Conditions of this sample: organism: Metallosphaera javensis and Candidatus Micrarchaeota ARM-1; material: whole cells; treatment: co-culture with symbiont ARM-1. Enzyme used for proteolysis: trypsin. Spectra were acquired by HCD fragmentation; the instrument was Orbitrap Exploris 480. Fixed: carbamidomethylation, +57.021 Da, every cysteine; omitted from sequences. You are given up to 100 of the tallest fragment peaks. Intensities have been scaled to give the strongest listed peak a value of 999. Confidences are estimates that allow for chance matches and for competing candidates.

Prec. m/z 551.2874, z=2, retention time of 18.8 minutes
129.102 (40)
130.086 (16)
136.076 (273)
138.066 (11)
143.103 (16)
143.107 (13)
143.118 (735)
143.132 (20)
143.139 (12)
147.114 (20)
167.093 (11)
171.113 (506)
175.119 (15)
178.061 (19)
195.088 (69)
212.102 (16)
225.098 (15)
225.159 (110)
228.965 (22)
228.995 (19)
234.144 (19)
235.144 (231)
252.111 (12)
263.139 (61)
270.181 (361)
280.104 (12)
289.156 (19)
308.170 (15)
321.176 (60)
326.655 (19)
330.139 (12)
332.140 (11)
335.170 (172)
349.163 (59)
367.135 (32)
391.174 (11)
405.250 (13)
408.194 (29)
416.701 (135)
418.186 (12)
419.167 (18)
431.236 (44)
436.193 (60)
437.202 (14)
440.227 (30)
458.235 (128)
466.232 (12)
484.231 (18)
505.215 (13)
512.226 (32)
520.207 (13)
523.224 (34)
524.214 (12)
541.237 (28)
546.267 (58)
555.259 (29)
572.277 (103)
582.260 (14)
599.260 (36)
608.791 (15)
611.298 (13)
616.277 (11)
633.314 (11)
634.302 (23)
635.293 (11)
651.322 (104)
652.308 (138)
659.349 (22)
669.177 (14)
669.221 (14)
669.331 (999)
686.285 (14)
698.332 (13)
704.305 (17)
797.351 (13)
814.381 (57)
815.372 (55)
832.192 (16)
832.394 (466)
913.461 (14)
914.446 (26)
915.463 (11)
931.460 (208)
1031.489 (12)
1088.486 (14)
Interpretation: GIVYPNHSSK, probability 99%
Chemical formula: C49H76N14O15; Share of listed intensity explained: 83%; Bonds covered: 8 of 9; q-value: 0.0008; Residues the ladder does not order: G1-I2
Peak labels:
| m/z | ion |
|---|---|
| 129.102 | y_1-18 |
| 130.086 | y_1-17 |
| 136.076 | imm. Y |
| 143.118 | a_2 |
| 147.114 | y_1 |
| 171.113 | b_2 |
| 212.102 | internal PN |
| 225.098 | internal HS |
| 234.144 | y_2 |
| 235.144 | internal VY-28 |
| 252.111 | internal NH |
| 263.139 | internal VY |
| 270.181 | b_3 |
| 321.176 | y_3 |
| 326.655 | y_6-17^2+ |
| 335.170 | y_6^2+ |
| 349.163 | internal PNH |
| 416.701 | y_7^2+ |
| 436.193 | internal PNHS |
| 440.227 | y_4-18 |
| 458.235 | y_4 |
| 466.232 | y_8^2+ |
| 512.226 | internal YPNH |
| 523.224 | internal PNHSS |
| 572.277 | y_5 |
| 651.322 | y_6-18 |
| 652.308 | y_6-17 |
| 669.331 | y_6 |
| 814.381 | y_7-18 |
| 815.372 | y_7-17 |
| 832.394 | y_7 |
| 913.461 | y_8-18 |
| 914.446 | y_8-17 |
| 931.460 | y_8 |